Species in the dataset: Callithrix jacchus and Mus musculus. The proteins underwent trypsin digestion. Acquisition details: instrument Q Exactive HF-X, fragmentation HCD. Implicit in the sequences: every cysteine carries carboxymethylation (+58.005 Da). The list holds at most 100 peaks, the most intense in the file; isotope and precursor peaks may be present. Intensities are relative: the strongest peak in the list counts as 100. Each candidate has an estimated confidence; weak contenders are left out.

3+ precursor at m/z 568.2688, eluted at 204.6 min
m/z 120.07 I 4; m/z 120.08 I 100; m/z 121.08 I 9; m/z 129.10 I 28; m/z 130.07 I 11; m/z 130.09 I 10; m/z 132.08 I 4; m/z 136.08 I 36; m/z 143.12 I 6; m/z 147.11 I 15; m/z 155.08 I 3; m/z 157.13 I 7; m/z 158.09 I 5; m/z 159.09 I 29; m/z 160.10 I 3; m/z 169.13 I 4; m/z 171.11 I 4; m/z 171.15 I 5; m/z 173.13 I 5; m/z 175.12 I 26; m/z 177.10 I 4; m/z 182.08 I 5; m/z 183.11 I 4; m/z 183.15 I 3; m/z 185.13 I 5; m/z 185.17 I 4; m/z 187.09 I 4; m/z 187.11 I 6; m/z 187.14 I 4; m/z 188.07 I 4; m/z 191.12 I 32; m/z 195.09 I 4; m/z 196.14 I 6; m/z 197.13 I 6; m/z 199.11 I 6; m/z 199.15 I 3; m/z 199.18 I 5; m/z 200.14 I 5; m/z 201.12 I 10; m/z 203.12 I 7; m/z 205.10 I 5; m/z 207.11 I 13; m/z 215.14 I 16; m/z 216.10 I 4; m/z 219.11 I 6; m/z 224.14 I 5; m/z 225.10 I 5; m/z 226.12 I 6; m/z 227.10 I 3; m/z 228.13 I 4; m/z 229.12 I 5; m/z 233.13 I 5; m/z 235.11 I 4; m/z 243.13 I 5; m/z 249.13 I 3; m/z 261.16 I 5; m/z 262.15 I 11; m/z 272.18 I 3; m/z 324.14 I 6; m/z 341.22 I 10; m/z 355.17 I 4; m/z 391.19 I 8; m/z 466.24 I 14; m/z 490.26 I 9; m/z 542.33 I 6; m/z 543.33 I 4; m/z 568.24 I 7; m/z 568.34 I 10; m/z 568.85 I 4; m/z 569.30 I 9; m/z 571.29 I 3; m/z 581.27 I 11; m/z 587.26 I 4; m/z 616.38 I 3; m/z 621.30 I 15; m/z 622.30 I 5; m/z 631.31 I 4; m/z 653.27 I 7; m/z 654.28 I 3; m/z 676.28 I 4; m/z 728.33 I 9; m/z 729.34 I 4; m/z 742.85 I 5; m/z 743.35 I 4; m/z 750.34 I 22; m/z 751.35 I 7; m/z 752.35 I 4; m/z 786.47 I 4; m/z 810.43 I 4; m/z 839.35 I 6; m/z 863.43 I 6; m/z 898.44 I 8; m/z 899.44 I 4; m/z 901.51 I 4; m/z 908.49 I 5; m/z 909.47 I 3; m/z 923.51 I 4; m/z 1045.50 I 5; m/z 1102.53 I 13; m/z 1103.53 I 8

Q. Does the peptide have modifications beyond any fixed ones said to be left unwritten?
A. No, nothing to report.

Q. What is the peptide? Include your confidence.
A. AFGTSHGFGLFDYQR (prob. 0.99)

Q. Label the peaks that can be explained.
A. 120.08 (Imm-F), 121.08 (Imm-F isotope), 136.08 (Imm-Y), 158.09 (y1-NH3), 175.12 (y1), 191.12 (a2), 219.11 (b2), 466.24 (y3), 581.27 (y4), 728.33 (y5), 729.34 (y5 isotope), 742.85 (y13 2+), 743.35 (y13 2+ isotope), 898.44 (y7), 899.44 (y7 isotope), 1045.50 (y8), 1102.53 (y9), 1103.53 (y9 isotope)

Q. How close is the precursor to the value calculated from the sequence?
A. Taking 568.2706 as the calculated m/z, the error equals -3.2 ppm.

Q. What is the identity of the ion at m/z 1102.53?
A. At m/z 1102.53: y9, corresponding to the last 9 residues (GFGLFDYQR), charge 1+.